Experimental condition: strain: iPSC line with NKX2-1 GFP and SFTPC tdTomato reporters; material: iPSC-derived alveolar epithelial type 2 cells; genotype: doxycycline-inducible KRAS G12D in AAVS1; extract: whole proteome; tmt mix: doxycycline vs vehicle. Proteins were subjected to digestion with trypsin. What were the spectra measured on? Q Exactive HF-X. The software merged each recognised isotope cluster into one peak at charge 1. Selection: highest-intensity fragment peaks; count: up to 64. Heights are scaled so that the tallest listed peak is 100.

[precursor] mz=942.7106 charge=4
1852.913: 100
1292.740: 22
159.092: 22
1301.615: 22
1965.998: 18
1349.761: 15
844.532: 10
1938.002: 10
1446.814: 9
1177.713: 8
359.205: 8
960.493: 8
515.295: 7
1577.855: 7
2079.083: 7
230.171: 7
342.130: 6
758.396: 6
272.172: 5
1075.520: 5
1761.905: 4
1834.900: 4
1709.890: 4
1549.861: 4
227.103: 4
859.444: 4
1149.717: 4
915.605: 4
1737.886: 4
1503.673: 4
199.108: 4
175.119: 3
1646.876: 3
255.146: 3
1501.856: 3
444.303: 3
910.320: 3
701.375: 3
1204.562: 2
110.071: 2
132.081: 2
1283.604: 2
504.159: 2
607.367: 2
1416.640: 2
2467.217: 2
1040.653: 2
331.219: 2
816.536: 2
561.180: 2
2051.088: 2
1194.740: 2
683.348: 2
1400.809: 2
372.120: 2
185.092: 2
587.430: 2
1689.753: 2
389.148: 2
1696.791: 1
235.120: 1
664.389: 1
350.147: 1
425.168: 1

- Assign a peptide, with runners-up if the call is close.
  (tmt)-K(tmt)QEVPHDGPMC(cam)DLLWSDPEDTTGWGVSPR
Estimated probability: 99%

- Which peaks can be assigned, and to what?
  m/z 175.119: y1
m/z 272.172: y2
m/z 359.205: y3
m/z 515.295: y5
m/z 701.375: y6
m/z 758.396: y7
m/z 859.444: y8
m/z 960.493: y9
m/z 1075.520: y10
m/z 1204.562: y11
m/z 1301.615: y12
m/z 1416.640: y13
m/z 1503.673: y14
m/z 1689.753: y15
m/z 587.430: b1
m/z 844.532: b3
m/z 1040.653: b5
m/z 1177.713: b6
m/z 1292.740: b7
m/z 1349.761: b8
m/z 1446.814: b9
m/z 1577.855: b10
m/z 1737.886: b11
m/z 1852.913: b12
m/z 1965.998: b13
m/z 2079.083: b14
m/z 2467.217: b17
m/z 255.146: y2-NH3
m/z 1283.604: y12-H2O
m/z 1834.900: b12-H2O
m/z 816.536: a3
m/z 1149.717: a6
m/z 1549.861: a10
m/z 1709.890: a11
m/z 1938.002: a13
m/z 2051.088: a14
m/z 185.092: int. SP
m/z 199.108: int. PE-CO
m/z 227.103: int. PE
m/z 235.120: int. PH
m/z 342.130: int. DPE
m/z 350.147: int. PHD
m/z 389.148: int. C(cam)DL
m/z 504.159: int. PMC(cam)D
m/z 110.071: immonium H
m/z 159.092: immonium W
m/z 230.171: cleaved tag

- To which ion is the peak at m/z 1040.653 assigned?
  The signal at m/z 1040.653 is annotated b5: the first 5 residues (KQEVP), charge 1+.

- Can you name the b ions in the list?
  b1, b3, b5, b6, b7, b8, b9, b10, b11, b12, b13, b14 and b17.

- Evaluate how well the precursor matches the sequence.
  The mass error is +0.2 ppm, as the calculated m/z is 942.7104.